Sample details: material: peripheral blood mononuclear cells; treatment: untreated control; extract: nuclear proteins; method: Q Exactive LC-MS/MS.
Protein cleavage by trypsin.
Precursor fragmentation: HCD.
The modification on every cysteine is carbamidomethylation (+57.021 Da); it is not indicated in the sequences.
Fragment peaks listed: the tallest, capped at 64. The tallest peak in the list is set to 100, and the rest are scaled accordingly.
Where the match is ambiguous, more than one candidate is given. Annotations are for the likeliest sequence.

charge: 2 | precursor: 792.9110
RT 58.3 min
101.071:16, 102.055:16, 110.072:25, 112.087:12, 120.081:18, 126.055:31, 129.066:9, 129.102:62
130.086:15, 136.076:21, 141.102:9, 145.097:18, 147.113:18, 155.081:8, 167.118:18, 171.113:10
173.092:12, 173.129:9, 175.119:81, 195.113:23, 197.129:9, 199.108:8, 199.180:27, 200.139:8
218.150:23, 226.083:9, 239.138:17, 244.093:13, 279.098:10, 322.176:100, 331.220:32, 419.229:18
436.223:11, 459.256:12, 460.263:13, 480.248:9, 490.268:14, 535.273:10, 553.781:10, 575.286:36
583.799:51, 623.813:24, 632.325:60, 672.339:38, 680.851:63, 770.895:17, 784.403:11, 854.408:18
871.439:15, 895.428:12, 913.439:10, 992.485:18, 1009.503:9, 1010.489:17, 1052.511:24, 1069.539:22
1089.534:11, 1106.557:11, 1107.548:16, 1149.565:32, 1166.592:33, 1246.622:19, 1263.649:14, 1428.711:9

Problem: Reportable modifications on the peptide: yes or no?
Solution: Yes. Reportable: cyclisation to pyroglutamate on the N-terminus.

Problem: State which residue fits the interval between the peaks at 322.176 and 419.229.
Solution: The separation is 97.053, consistent with proline (P) at residue mass 97.053.

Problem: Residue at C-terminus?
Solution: R, arginine.

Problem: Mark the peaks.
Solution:
immonium Q	101.071
immonium E	102.055
immonium R-NH3	112.087
internal-PP-CO	167.118
internal-PT-CO	171.113
y1	175.119
internal-PP	195.113
a2	197.129
internal-PT	199.108
internal-NE-H2O	226.083
internal-NE	244.093
b3	322.176
y2	331.220
b4	419.229
y7++	436.223
y3	460.263
internal-PPPPT	490.268
y9++	535.273
y10-NH3++	575.286
y10++	583.799
y11-NH3++	623.813
y11++	632.325
y12-NH3++	672.339
y12++	680.851
parent-NH3++	784.403
y7-NH3	854.408
y7	871.439
y9-NH3	1052.511
y9	1069.539
b11-H2O	1107.548
y10-NH3	1149.565
y10	1166.592
y11-NH3	1246.622
y11	1263.649

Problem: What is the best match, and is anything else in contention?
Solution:
  (-17.03)-QLPPPPTPANEERR [firm]

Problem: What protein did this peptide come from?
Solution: Actin nucleation-promoting factor WAS (WAS, P42768), residues 158 to 171.